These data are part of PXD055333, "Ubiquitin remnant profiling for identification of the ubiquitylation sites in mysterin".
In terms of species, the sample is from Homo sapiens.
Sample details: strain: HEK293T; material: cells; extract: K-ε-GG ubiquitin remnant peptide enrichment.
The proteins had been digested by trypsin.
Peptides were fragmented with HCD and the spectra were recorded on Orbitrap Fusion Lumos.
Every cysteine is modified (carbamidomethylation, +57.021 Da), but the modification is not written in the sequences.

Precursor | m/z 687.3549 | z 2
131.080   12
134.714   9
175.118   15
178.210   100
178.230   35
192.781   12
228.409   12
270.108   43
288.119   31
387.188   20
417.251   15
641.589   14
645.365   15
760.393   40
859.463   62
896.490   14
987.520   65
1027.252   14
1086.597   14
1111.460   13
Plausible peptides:
  GTEVQVDDIK[GG]R, near certain, 99%
Elemental formula: C56H96N18O22
Calculated monoisotopic mass: 1372.6947 Da
Cleavages seen: 7 of 10
Source protein: RuvB-like 2 (RUVBL2, Q9Y230)
Protein positions: 418-428
Organism: Homo sapiens
Residues the ladder does not order: G1-E3, D8-I9
Identified fragments: 131.080 [a2+], 175.118 [y1+], 270.108 [b3-H2O+], 288.119 [b3+], 387.188 [b4+], 417.251 [y2+], 645.365 [y4+], 760.393 [y5+], 859.463 [y6+], 987.520 [y7+], 1086.597 [y8+]